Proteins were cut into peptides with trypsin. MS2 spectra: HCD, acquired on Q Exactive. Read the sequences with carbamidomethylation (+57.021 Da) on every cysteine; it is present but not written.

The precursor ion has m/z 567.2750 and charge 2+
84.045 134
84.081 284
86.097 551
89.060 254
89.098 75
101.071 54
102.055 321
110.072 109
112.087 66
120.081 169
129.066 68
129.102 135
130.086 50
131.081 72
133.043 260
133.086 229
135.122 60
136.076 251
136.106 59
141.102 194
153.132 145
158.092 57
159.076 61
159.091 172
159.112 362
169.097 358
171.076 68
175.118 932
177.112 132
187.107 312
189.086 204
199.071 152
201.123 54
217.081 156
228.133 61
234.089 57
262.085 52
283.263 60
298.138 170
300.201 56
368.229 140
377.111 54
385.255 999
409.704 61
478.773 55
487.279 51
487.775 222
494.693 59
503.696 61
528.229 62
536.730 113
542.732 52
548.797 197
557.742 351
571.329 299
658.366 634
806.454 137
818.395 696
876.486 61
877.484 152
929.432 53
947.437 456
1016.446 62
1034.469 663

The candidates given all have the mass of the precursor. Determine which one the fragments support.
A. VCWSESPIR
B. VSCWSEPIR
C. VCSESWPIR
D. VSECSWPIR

Answer: D (VSECSWPIR). Matched b and y ions by option: 3 for A, 5 for B, 5 for C and 9 for D.

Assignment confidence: near certain
Fragment assignments:
* 385.255 = y3
* 175.118 = y1
* 818.395 = y6
* 1034.469 = y8
* 658.366 = y5
* 86.097 = L/I immonium
* 947.437 = y7
* 159.112 = a2
* 169.097 = b2-H2O
* 102.055 = E immonium
* 187.107 = b2
* 571.329 = y4
* 133.043 = C(cam) immonium
* 189.086 = int SE-CO
* 159.091 = W immonium
* 298.138 = b3-H2O
* 217.081 = int SE
* 199.071 = int SE-H2O
* 368.229 = y3-NH3
* 84.045 = E-H2O immonium
* 112.087 = R-NH3 immonium
* 409.704 = y6^2
* 158.092 = y1-NH3
* 377.111 = int SEC
* 929.432 = y7-H2O